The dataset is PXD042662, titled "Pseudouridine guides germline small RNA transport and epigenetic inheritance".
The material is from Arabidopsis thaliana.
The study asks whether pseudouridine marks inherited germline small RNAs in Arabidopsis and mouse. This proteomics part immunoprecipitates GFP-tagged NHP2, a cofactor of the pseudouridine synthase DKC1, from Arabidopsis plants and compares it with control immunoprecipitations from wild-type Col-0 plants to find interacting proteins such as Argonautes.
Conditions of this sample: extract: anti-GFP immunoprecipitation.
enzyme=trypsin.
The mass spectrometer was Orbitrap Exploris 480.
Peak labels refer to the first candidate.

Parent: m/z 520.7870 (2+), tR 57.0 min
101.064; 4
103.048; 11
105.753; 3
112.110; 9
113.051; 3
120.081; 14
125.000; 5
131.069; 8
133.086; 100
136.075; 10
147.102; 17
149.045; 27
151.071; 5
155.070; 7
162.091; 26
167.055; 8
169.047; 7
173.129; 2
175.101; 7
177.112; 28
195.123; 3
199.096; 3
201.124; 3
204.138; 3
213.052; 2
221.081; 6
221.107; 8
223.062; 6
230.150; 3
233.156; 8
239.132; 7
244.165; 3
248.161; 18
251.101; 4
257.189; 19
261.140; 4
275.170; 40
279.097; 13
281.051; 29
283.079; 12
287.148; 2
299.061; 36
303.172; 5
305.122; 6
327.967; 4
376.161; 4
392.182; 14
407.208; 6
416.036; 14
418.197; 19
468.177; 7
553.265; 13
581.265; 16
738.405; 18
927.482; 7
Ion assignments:
248.161	y2 +TK
738.405	y6
303.172	b2 +[Delta:H(2)C(2)]-LY
418.197	b3 +D
581.265	b4 +Y
230.150	y2-H2O
112.110	a1
275.170	a2
553.265	a4
392.182	DYL internal
136.075	Imm-Y
Putative IDs:
1. [Delta:H(2)C(2)]-LYDYLVTK - outside chance, 35%
2. anything else - favoured, 65%
Neutral mass: 1039.559 Da